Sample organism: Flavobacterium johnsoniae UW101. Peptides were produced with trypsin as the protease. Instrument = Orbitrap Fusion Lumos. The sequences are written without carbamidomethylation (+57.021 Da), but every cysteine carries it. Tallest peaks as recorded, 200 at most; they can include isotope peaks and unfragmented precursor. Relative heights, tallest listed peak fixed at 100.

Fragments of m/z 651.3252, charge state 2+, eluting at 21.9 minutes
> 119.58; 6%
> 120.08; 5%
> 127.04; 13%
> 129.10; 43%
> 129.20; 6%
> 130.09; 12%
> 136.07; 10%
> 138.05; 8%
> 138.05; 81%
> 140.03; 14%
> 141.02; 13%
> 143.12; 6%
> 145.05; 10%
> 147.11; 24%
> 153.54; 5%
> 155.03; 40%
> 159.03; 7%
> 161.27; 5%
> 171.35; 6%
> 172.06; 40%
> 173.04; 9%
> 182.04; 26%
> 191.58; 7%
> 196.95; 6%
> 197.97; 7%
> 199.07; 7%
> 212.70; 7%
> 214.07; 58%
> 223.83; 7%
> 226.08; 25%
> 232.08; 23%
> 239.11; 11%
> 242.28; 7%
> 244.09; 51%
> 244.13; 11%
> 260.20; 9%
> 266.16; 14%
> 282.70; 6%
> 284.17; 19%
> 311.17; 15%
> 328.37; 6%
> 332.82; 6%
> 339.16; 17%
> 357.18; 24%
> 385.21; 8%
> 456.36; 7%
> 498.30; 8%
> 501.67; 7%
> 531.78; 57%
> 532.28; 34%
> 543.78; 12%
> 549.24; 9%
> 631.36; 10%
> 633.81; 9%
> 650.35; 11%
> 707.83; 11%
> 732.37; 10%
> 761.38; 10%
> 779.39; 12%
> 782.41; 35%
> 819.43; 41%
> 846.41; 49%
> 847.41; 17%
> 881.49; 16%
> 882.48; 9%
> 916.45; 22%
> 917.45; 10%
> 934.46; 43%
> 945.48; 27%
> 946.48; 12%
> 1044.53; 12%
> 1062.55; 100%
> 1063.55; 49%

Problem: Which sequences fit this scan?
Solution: ENLVNSM[Oxidation]HTIK (99%)

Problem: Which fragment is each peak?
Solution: [(244.09, "b2"), (846.41, "y7"), (129.10, "y1-H2O"), (782.41, "y7-CH4SO"), (945.48, "y8"), (226.08, "b2-H2O"), (357.18, "b3"), (147.11, "y1"), (847.41, "y7 isotope"), (339.16, "b3-H2O"), (946.48, "y8 isotope"), (130.09, "y1-NH3"), (732.37, "y6"), (260.20, "y2"), (498.30, "y4")]

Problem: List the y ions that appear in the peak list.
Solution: y1, y2, y4, y6, y7 and y8.

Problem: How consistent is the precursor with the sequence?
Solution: Taking 651.3295 as the calculated m/z, the error equals -6.7 ppm.

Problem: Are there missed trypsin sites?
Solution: No.

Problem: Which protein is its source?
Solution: GCN5-related N-acetyltransferase (Fjoh_2015, A5FIB9), residues 125 to 135.